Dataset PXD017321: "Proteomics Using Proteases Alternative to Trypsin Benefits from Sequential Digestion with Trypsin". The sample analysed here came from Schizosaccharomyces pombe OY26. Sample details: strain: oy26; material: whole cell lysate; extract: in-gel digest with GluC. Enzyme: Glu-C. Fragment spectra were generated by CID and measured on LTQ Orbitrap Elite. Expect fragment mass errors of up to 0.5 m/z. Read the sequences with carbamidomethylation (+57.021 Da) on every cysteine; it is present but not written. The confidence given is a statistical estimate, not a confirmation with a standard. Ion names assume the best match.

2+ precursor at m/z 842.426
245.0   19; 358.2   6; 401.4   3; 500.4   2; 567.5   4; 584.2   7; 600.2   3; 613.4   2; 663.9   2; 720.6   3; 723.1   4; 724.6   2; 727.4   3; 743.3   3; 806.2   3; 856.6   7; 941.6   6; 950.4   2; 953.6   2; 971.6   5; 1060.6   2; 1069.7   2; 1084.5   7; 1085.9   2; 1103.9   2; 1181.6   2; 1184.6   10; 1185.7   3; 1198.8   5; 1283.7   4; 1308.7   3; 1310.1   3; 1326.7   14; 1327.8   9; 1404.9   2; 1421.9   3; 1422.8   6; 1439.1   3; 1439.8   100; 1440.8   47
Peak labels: y2 245.0, y3 358.2, b4 401.4, b5 500.4, y6 600.2, b7 743.3, b8 856.6, y9 941.6, b9-H2O 953.6, b9 971.6, b10 1084.5, b11-NH3 1181.6, y11 1184.6, y11 13C 1185.7, b11 1198.8, y12 1283.7, b13-H2O 1308.7, b13 1326.7, b13 13C 1327.8, b14-H2O 1421.9, b14-NH3 1422.8, b14 1439.8, b14 13C 1440.8
Putative peptide: TEAVVDQIDLNGALPE (prob. 0.99)
Modifications: none; Monoisotopic mass: 1682.8363 Da; Explained intensity: 85%; Bonds covered: 9 of 15; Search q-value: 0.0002; Observed mass: 1682.837 Da; Order taken from the database: T1-V4, D6-Q7, G12-A13, P15-E16